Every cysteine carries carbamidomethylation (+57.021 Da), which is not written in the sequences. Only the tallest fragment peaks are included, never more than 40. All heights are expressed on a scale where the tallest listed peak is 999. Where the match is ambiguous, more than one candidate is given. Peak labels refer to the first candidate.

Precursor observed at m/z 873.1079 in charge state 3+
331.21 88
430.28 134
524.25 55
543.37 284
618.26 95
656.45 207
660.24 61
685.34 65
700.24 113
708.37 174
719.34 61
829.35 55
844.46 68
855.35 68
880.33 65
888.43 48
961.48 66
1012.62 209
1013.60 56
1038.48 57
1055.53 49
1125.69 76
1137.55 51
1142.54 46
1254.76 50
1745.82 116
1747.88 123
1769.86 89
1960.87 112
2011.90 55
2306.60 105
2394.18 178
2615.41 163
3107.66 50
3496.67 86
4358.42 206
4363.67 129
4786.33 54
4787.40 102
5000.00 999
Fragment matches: y3 +VGR (331.21), y4 +V (430.28), y5 +L (543.37), y6 +L (656.45), y9 +ENL (1012.62), y10 +I (1125.69), y11 +E (1254.76), b6 (660.24), b8 +GY (880.33), b7-NH3 (700.24)
Ranked matches:
1. LDSDNDGYLNQQEIENLLLVVGR (90%)
PTMs: none
Formula: C112H181N31O41
Theoretical neutral mass: 2616.3031 Da
Precursor mass error: -0.5 ppm
Bonds covered: 9 of 22
Precursor neutral mass: 2616.302 Da

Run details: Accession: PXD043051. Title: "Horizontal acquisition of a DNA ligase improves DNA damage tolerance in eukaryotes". Sample origin: Adineta vaga. Digestion: trypsin. The peptides were measured on timsTOF Pro.